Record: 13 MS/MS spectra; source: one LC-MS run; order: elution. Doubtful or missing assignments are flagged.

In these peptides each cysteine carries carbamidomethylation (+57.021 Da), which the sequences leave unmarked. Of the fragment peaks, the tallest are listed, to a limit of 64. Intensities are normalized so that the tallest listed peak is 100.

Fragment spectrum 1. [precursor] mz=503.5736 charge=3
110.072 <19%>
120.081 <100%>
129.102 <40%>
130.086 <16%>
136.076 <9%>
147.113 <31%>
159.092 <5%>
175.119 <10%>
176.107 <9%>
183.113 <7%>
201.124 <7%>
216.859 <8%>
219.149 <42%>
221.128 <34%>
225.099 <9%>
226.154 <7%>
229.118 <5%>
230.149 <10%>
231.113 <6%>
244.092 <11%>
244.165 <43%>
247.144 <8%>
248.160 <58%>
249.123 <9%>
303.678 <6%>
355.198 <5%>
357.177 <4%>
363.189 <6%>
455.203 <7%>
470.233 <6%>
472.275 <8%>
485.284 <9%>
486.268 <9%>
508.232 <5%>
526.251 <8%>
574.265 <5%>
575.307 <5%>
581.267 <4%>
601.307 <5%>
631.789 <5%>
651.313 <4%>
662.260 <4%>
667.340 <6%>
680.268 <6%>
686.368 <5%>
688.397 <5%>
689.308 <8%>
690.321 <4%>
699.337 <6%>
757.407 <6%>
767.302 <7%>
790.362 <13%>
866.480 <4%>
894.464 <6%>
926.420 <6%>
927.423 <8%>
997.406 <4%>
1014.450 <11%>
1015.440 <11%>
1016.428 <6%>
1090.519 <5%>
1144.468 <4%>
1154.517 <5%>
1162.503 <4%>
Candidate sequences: {"VFTFSHTYYDTK": "99%"}
Annotated peaks:
imm. H 110.072
imm. F 120.081
y1-18 129.102
y1-17 130.086
imm. Y 136.076
y1 147.113
a2 219.149
int(FT-28) 221.128
int(SH) 225.099
y2-18 230.149
int(FT-18) 231.113
b2 247.144
y2 248.160
int(FT) 249.123
y3 363.189
y4 526.251
y9^2+ 581.267
y10^2+ 631.789
y5 689.308
y6 790.362
y7 927.423
y8 1014.450

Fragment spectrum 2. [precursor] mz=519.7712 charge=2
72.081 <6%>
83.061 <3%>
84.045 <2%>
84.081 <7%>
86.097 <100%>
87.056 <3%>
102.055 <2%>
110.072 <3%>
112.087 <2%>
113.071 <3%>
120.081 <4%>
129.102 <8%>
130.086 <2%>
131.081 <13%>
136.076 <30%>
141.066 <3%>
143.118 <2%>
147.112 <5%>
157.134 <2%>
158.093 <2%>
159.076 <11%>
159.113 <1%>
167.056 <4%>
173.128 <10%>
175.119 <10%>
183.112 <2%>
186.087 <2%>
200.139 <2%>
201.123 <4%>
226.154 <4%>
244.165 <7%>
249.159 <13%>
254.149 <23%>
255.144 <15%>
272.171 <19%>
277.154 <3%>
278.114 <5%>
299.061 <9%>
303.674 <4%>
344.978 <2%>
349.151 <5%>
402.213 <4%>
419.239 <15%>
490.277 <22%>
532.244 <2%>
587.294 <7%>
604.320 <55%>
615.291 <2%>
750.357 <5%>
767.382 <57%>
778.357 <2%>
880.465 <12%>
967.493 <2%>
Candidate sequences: {"ASLYNAFPR": "99%"}
Annotated peaks:
imm. L/I 86.097
imm. N 87.056
imm. R-17 112.087
imm. F 120.081
a2 131.081
imm. Y 136.076
b2-18 141.066
y1-17 158.093
b2 159.076
int(SL-28) 173.128
y1 175.119
int(SL-18) 183.112
int(NA) 186.087
int(SL) 201.123
a3 244.165
int(LY-28) 249.159
b3-18 254.149
y2-17 255.144
y2 272.171
int(LY) 277.154
int(YN) 278.114
int(YNA) 349.151
y3-17 402.213
y3 419.239
y4 490.277
b5-17 532.244
y5-17 587.294
y5 604.320
y7 880.465
y8 967.493

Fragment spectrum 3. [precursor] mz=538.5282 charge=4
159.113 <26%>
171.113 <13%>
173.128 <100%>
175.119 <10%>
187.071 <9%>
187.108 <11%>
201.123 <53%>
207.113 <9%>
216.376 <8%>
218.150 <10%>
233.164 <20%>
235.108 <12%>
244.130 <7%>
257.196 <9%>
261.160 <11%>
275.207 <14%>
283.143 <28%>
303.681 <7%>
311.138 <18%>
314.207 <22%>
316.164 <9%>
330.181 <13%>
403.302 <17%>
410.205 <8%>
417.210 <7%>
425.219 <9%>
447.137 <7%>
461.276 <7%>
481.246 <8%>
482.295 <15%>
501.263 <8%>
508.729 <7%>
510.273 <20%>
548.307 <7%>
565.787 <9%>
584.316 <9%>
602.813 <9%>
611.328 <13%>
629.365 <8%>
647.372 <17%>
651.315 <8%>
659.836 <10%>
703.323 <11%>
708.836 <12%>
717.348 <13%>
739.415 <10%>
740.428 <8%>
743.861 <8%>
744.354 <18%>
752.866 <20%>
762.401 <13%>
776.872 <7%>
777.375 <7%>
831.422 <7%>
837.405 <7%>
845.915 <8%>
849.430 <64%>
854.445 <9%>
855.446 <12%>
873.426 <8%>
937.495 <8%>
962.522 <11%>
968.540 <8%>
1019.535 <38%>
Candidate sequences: {"SLIFSVADNGQGISDEDKKK": "99%"}
Annotated peaks:
int(SV-28) 159.113
int(VA) 171.113
a2 173.128
int(AD) 187.071
int(SV) 187.108
b2 201.123
int(FS-28) 207.113
int(IF-28) 233.164
int(FS) 235.108
int(DK) 244.130
y2-18 257.196
int(IF) 261.160
y2 275.207
b3 314.207
y3 403.302
y7^2+ 425.219
int(SDED) 447.137
b4 461.276
y9-18^2+ 501.263
y9^2+ 510.273
b5 548.307
y10-17^2+ 565.787
y11^2+ 602.813
b6-18 629.365
b6 647.372
y12-17^2+ 651.315
y12^2+ 659.836
y13-17^2+ 708.836
y13^2+ 717.348
y14-18^2+ 743.861
y14-17^2+ 744.354
y14^2+ 752.866
y6 762.401
y7-18 831.422
y16-17^2+ 837.405
y16^2+ 845.915
y7 849.430
y8 962.522
y9 1019.535
Likely interfering peptide: YFVAVQNCGAALDKEGHLR (4+), giving y1 175.119, b2 311.138, b3 410.205, b4 481.246, y5 611.328, y7 854.445

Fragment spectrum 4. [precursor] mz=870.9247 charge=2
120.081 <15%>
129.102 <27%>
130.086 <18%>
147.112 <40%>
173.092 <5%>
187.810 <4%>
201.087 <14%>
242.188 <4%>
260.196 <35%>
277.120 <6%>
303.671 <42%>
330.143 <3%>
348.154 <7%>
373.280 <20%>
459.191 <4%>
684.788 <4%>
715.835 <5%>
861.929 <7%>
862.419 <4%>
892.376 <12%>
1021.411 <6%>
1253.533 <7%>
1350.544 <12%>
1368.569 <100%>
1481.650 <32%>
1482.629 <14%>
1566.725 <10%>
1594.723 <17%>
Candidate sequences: {"EAFEAYRQEEDILK": "90%"}
Annotated peaks:
imm. F 120.081
y1-18 129.102
y1-17 130.086
y1 147.112
a2 173.092
b2 201.087
y2-18 242.188
y2 260.196
int(FE) 277.120
b3-18 330.143
b3 348.154
y3 373.280
b4-18 459.191
b11^2+ 684.788
p-17^2+ 862.419
b10 1253.533
b11-18 1350.544
b11 1368.569
b12 1481.650
b13 1594.723

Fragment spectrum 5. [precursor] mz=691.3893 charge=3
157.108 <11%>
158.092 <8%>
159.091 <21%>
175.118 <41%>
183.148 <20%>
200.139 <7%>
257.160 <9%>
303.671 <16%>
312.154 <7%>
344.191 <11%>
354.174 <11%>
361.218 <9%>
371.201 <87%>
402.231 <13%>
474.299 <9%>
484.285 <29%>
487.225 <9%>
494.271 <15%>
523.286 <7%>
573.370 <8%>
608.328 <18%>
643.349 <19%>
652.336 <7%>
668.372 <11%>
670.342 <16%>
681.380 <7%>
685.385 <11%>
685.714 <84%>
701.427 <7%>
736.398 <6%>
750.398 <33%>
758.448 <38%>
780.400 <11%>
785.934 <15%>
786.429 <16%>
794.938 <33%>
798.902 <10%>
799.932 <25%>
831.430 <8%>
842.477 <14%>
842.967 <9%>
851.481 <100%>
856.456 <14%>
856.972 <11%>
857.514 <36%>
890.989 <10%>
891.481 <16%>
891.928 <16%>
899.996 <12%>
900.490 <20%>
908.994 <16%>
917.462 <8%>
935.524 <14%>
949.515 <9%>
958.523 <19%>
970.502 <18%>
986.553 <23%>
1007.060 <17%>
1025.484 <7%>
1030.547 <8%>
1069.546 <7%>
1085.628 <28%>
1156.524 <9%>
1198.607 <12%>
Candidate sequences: {"RVDIPSYRVEVGQVISVR": "99%"}
Annotated peaks:
y1-18 157.108
y1-17 158.092
y1 175.118
y2-17 257.160
y3-17 344.191
b3-17 354.174
y3 361.218
b3 371.201
y4 474.299
b4 484.285
b8^2+ 494.271
y5 573.370
b10^2+ 608.328
b6 668.372
p-18^3+ 685.385
p-17^3+ 685.714
y6 701.427
b13^2+ 750.398
y7 758.448
y14-18^2+ 785.934
y14-17^2+ 786.429
y14^2+ 794.938
b14^2+ 799.932
b7 831.430
y15-18^2+ 842.477
y15-17^2+ 842.967
y15^2+ 851.481
y8 857.514
b16-18^2+ 890.989
b16-17^2+ 891.481
b16^2+ 899.996
y16-17^2+ 900.490
y16^2+ 908.994
b17^2+ 949.515
y17^2+ 958.523
b8-17 970.502
y9 986.553
y10 1085.628
b10-17 1198.607

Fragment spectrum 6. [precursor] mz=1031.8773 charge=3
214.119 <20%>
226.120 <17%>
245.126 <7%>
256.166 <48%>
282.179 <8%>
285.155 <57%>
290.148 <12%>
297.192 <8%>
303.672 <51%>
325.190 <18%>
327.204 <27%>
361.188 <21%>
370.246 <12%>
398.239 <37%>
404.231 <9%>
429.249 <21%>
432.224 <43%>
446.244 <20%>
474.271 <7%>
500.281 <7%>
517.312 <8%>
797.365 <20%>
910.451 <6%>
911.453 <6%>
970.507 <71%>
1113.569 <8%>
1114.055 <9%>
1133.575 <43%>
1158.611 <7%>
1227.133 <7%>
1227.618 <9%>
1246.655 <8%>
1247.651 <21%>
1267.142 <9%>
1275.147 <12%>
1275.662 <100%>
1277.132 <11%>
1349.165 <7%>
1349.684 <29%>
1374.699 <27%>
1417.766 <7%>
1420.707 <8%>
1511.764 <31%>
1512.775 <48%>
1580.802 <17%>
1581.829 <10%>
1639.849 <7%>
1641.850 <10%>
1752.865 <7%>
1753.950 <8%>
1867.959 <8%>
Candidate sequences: {"AAIAAFPGAVLEDDIKHQIYPQAANAVGSR": "90%"}
Annotated peaks:
int(PGA) 226.120
y2-17 245.126
b3 256.166
int(NAV) 285.155
int(AAF) 290.148
b4 327.204
a5 370.246
b5 398.239
y10 970.507
y11 1133.575
y12 1246.655
y24^2+ 1275.147
y13 1374.699
y14 1511.764
y14 13C 1512.775
y15 1639.849
y17 1867.959

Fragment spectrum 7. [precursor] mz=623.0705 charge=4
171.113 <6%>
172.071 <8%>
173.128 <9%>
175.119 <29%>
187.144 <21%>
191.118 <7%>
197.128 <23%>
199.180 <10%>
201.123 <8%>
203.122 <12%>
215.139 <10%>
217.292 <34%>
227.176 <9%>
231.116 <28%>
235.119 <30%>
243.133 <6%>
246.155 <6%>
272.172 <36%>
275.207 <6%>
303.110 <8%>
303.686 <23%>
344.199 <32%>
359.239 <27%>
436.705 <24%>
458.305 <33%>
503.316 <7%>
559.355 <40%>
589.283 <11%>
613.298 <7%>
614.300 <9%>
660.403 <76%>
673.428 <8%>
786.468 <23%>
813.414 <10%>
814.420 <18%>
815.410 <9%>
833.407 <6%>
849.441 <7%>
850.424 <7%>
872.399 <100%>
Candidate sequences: {"NGMTLIDKLVSQGFLPADNHYR": "60%", "none of these": "40%"}
Annotated peaks:
b2 172.071
y1 175.119
b3 303.110
y7^2+ 436.705
y4 589.283
b6-17 613.298
y7 872.399
Likely interfering peptide: SKPHVNIGTIGHVDHGKTTLTAAITTVLAR (5+), giving y2 246.155, y3 359.239, y4 458.305, y5 559.355, y6 660.403

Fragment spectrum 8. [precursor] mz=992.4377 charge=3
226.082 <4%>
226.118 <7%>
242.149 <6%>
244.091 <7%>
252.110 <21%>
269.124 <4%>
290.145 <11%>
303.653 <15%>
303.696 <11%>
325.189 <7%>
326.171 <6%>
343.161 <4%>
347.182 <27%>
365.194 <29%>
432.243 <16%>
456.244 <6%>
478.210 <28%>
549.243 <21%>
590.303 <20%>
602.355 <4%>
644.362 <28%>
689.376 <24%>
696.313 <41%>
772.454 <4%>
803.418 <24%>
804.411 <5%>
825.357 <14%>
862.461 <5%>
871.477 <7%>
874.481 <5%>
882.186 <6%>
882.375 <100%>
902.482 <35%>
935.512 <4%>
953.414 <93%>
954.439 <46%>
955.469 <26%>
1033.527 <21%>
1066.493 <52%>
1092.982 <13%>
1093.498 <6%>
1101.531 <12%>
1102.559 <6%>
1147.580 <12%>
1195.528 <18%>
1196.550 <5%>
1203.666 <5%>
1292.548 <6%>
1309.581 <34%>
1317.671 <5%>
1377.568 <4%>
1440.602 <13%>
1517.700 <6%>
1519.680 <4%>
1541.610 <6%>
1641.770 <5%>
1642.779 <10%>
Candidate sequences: {"HNLPQVNVMNDDGTMNELAGEFAGMDR": "99%"}
Annotated peaks:
int(NE-18) 226.082
int(PQ) 226.118
int(LAG) 242.149
int(NE) 244.091
b2 252.110
y2 290.145
int(NLP) 325.189
b3-18 347.182
b3 365.194
y4 478.210
y5 549.243
b5 590.303
b6 689.376
y6 696.313
b7 803.418
y7 825.357
y8 882.375
b8 902.482
y9 953.414
b9 1033.527
y10 1066.493
b10 1147.580
y11 1195.528
y12-17 1292.548
y12 1309.581
y13 1440.602
b14-18 1517.700

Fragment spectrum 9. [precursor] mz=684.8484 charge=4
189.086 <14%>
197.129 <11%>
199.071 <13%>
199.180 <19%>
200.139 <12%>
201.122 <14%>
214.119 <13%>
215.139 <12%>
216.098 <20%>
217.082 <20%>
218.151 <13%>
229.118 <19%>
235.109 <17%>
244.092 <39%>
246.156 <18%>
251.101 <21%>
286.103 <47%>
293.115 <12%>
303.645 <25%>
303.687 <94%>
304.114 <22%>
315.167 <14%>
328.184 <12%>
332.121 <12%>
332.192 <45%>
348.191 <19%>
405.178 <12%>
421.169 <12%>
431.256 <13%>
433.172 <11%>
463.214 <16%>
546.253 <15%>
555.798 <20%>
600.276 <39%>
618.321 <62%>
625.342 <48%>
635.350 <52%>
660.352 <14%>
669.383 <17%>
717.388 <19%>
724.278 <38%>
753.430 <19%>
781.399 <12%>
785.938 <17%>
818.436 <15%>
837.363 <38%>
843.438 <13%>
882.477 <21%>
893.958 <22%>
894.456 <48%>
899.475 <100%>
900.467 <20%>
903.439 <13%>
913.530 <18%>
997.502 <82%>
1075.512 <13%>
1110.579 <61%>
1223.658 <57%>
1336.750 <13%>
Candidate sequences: {"TSDYEQLLTDSFILIDEKGHVNAK": "99%"}
Annotated peaks:
b2 189.086
int(LT-18) 197.129
int(TD-18) 199.071
y2-18 200.139
y2-17 201.122
int(VN) 214.119
int(LT) 215.139
int(TD) 217.082
y2 218.151
int(ID) 229.118
int(SF) 235.109
b3-18 286.103
b3 304.114
y3-17 315.167
y3 332.192
int(SFI) 348.191
int(YEQ) 421.169
y4 431.256
y10^2+ 555.798
y6 625.342
b6 724.278
y7 753.430
y14^2+ 785.938
b7 837.363
y15^2+ 843.438
y8 882.477
y16^2+ 893.958
y9 997.502
y10 1110.579
y11 1223.658
y12 1336.750

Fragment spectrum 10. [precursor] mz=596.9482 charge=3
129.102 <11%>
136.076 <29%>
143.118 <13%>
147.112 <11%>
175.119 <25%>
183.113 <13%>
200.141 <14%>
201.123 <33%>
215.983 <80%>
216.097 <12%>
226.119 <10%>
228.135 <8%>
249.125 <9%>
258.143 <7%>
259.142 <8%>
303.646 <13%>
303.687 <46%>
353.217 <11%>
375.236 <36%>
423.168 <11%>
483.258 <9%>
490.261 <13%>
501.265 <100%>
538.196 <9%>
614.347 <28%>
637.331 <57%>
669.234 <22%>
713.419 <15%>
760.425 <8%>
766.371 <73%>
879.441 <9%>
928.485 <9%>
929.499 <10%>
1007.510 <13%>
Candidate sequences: {"M(+15.99)FQDMIGAIEFDVTR": "98%"}
Annotated peaks:
y1 175.119
y2-17 259.142
y3 375.236
b3 423.168
y4 490.261
b4 538.196
y5 637.331
b5 669.234
y6 766.371
y7 879.441
y9 1007.510

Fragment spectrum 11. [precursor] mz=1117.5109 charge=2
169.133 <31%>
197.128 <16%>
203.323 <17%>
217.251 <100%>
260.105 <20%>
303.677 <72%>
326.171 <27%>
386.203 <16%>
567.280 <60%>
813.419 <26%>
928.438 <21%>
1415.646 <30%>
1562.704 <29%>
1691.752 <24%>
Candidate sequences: {"QMSPVEFGGEMIDFVYEQK": "90%"}
Annotated peaks:
int(PV-28) 169.133
int(PV) 197.128
b2 260.105
int(PVE) 326.171
y3-18 386.203
y4 567.280
y6 813.419
y7 928.438
y12 1415.646
y13 1562.704
y14 1691.752

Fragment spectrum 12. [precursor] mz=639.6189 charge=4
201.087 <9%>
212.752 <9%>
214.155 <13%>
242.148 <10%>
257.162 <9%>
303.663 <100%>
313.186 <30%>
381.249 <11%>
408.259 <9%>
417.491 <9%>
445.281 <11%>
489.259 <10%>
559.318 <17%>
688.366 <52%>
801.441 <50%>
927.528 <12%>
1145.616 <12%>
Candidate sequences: {"QIAIPILHIAQATAEALLENGIQK": "45%", "QIAIPILHIAQATAEAILENGIQK": "45%"}
I/L variants: identical fragment masses.
Annotated peaks under the best match:
int(AE) 201.087
a2 214.155
b2 242.148
y2-18 257.162
b3 313.186
b4-18 408.259
y4 445.281
y5 559.318
y6 688.366
y7 801.441

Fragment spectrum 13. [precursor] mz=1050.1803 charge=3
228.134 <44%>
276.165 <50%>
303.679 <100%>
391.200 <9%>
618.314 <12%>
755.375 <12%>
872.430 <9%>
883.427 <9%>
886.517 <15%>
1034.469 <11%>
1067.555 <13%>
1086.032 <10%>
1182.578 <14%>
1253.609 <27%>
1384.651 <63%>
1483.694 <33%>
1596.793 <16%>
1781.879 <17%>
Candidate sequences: {"VQADYTGMLGTVMNALVMADALQHAGVDTR": "90%"}
Annotated peaks:
b2 228.134
y2 276.165
y6 618.314
y7 755.375
y8 883.427
y10 1067.555
y11 1182.578
y12 1253.609
y13 1384.651
y15 1596.793
y17 1781.879

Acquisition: Material from Streptococcus mutans serotype C was analysed. Sample details: material: cytoplasmic membrane; medium: Terleckyj defined medium; genotype: wild type. The protease used was trypsin. The measurements were made on Q Exactive HF.